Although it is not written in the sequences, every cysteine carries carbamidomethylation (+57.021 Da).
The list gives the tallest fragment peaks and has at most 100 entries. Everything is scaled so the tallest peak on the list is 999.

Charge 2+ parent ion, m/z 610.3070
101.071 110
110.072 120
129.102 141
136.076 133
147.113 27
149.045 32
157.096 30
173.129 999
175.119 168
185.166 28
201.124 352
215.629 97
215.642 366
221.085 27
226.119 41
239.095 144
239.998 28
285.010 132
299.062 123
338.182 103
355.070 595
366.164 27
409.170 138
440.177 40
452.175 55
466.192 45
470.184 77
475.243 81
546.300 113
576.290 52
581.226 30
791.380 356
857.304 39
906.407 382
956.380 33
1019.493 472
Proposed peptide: TVIDSQTHYR - 99%
Formula: C52H82N16O18 | Calculated mass: 1218.5993 Da | Precursor error: +0.1 ppm | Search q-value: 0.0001 | Protein match: Transmembrane emp24 domain-containing protein 3 (TMED3, Q9Y3Q3) | Protein positions: 153-162 | Species: Homo sapiens | Neutral mass: 1218.599 Da | Residues whose order the peaks leave open: T1-V2, S5-Q6
Assigned peaks: 173.129 (a2+), 1019.493 (y8+), 906.407 (y7+), 791.380 (y6+), 201.124 (b2+), 175.119 (y1+), 136.076 (immonium Y), 110.072 (immonium H), 101.071 (immonium Q), 338.182 (y2+), 475.243 (y3+), 576.290 (y4+)

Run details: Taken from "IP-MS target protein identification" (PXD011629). Sample conditions: material: SDS-PAGE gel band of immunoprecipitate; treatment: immunoprecipitation with monoclonal antibody; extract: antibody pull-down, in-gel digest. Digestion of the proteins employed trypsin. Fragmentation mode: HCD.